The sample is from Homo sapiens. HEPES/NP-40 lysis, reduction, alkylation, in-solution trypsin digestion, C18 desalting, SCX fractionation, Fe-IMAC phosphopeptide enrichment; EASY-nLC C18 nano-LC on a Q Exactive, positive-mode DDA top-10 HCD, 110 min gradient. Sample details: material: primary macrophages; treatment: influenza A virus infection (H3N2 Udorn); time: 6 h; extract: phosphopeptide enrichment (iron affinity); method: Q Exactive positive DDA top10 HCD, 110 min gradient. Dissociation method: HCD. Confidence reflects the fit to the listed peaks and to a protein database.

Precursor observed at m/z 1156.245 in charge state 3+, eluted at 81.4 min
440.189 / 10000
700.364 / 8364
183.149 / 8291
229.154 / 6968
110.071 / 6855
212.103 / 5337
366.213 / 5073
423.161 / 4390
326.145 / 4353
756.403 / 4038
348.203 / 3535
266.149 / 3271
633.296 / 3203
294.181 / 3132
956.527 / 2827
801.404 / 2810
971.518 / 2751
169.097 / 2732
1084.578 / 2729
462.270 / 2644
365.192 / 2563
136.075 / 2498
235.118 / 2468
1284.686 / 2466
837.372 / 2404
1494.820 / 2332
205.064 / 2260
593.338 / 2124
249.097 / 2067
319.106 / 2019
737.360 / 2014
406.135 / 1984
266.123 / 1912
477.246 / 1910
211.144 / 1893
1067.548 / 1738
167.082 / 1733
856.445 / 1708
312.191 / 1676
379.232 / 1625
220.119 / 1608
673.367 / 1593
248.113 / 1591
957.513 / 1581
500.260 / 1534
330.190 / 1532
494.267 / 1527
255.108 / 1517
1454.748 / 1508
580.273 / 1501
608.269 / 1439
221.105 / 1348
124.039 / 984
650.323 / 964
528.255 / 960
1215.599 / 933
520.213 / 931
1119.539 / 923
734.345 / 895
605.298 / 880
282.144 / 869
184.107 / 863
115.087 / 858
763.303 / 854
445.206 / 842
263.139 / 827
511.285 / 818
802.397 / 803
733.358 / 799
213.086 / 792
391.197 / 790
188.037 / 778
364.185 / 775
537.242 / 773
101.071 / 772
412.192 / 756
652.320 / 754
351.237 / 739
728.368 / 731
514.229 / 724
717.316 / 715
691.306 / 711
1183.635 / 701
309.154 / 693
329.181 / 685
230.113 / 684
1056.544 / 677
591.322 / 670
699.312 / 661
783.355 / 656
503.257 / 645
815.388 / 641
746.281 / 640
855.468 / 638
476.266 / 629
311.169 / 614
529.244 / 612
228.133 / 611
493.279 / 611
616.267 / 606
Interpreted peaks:
y2 +PI 229.154
y3 +H 366.213
y4 +Q 494.267
y5 +V 593.338
y6 +Y 756.403
y7 +V 855.468
y8 +T 956.527
y9 +Q 1084.578
y10 +V 1183.635
y11 +T 1284.686
y13 +PI 1494.820
b2 +GM[Oxidation] 205.064
b3 +N 319.106
b7 763.303
y2-H2O 211.144
y3-H2O 348.203
y4-NH3 477.246
y9-NH3 1067.548
b3-CH4SO 255.108
b7-CH4SO 699.312
b7-NH3 746.281
int. PAP 266.149
int. PPS 282.144
int. PIT-H2O 294.181
int. NPP 309.154
int. TVQ-H2O 311.169
int. PIT 312.191
int. PNN 326.145
int. TVQ 329.181
int. TVY 364.185
int. VQH 365.192
int. PAPI 379.232
int. YVQ 391.197
int. PNNN 440.189
int. PPSY 445.206
int. YVQH 528.255
int. PNNNP 537.242
int. PPSYY 608.269
int. PIPNNN 650.323
Imm-Q 101.071
Imm-H 110.071
Imm-Y 136.075
Top candidate: GM[Oxidation]NPPSYYTQPAPIPNNNPITVQTVYVQHPI
Estimated probability: 0.90
Elemental formula: C157H236N40O47S
Monoisotopic mass: 3465.7027 Da
Intensity explained: 50%
Backbone bonds with an ion: 14 of 30
Taxon: Homo sapiens
Neutral mass: 3465.713 Da
Residues whose order the peaks leave open: G1-M2, P4-Y7, Y8-N18, P19-I20, P30-I31